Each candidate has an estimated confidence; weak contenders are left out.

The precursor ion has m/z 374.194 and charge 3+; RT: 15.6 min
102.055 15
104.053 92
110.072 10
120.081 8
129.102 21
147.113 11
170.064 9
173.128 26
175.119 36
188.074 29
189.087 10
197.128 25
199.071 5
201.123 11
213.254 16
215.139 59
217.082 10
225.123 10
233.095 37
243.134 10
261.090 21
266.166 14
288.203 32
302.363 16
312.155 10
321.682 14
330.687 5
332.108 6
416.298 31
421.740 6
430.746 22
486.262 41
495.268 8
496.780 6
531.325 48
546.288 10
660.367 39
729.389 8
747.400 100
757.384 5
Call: MELSEDKIR
P(correct): 99%
Elemental formula: C46H81N13O17S | Share of listed intensity explained: 80% | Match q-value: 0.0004 | Measured neutral mass: 1119.560 Da
Peak assignments: 747.400 is y6 | 104.053 is imm M | 215.139 is EL-CO internal | 531.325 is y4 | 486.262 is y8-H2O^2 | 660.367 is y5 | 233.095 is a2 | 175.119 is y1 | 288.203 is y2 | 416.298 is y3 | 173.128 is LS-CO internal | 430.746 is y7^2 | 261.090 is b2 | 102.055 is imm E | 266.166 is y4^2 | 321.682 is y5-H2O^2 | 201.123 is LS internal | 217.082 is SE internal | 189.087 is SE-CO internal | 243.134 is EL internal | 225.123 is EL-H2O internal | 495.268 is y8^2 | 729.389 is y6-H2O | 332.108 is SED internal | 421.740 is y7-H2O^2 | 199.071 is SE-H2O internal | 330.687 is y5^2

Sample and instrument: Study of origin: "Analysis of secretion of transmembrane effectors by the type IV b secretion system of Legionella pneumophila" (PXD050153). The material is from Legionella pneumophila. The enzyme used for digestion was trypsin. Setup: Q Exactive, HCD.